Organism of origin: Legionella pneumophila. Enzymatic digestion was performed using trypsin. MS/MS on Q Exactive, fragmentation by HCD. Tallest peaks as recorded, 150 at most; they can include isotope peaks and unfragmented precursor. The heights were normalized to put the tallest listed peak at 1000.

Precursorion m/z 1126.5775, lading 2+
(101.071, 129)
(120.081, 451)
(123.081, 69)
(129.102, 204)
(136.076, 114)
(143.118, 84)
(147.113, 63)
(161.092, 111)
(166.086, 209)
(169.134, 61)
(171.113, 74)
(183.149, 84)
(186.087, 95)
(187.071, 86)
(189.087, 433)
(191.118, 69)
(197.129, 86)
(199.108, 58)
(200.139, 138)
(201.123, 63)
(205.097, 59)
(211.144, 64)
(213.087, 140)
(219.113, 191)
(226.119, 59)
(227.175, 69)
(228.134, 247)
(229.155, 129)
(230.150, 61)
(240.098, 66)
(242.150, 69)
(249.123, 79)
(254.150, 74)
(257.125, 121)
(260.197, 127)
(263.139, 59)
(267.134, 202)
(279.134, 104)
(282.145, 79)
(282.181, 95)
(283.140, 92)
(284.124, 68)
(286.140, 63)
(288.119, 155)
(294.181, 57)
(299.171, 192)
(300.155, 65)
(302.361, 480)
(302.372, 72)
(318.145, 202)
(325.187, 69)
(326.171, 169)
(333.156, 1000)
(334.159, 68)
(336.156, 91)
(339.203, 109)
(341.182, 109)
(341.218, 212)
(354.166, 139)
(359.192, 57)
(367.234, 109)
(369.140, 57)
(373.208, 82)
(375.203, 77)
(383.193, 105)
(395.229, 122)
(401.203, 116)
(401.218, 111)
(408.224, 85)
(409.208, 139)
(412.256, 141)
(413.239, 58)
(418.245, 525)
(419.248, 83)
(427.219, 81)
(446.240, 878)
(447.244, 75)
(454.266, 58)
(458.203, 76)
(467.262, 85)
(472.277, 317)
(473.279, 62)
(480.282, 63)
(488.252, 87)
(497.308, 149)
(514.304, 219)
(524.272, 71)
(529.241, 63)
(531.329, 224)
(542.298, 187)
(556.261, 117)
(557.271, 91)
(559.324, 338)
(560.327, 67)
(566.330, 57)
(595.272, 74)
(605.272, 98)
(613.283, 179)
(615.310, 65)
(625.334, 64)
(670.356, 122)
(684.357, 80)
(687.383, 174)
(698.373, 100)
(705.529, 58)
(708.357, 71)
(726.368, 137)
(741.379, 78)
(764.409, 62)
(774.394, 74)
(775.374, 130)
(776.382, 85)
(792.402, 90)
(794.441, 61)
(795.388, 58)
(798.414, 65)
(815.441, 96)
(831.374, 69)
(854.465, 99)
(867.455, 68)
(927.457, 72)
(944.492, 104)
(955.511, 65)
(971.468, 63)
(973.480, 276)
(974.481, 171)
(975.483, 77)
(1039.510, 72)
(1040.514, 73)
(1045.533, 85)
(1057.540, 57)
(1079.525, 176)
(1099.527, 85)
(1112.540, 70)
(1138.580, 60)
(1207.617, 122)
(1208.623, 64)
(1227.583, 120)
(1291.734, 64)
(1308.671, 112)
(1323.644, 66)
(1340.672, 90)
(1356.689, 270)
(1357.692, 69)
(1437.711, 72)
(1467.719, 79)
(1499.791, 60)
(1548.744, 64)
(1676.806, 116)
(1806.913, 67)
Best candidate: FANLIQQETKPDLTEGISTF, probability 99%
Intensity explained: 46%
Bond coverage: 13 of 19
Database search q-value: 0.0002
Observed mass: 2251.140 Da
Matched peaks:
101.071 → Q immonium
120.081 → F immonium
166.086 → y1
191.118 → a2
219.113 → b2
249.123 → y2-H2O
267.134 → y2
282.145 → internal EGI-H2O
288.119 → internal TEG
299.171 → internal ANL
300.155 → internal EGI
326.171 → internal PDL
333.156 → b3
334.159 → b3 isotope
336.156 → y3-H2O
341.182 → internal KPD
341.218 → internal NLI
354.166 → y3
359.192 → internal ETK
401.203 → internal LTEG
412.256 → internal ANLI
418.245 → a4
419.248 → a4 isotope
427.219 → internal PDLT
446.240 → b4
447.244 → b4 isotope
454.266 → internal KPDL
524.272 → y5
531.329 → a5
542.298 → b5-NH3
556.261 → internal PDLTE
559.324 → b5
560.327 → b5 isotope
613.283 → internal PDLTEG
670.356 → b6-NH3
684.357 → b12-H2O 2+
687.383 → b6
741.379 → b13-NH3 2+
798.414 → b7-NH3
815.441 → b7
927.457 → b8-NH3
944.492 → b8
1045.533 → b9
1079.525 → y10
1207.617 → y11
1208.623 → y11 isotope
1308.671 → y12
1437.711 → y13
1548.744 → y14-NH3
1676.806 → y15-NH3
1806.913 → y16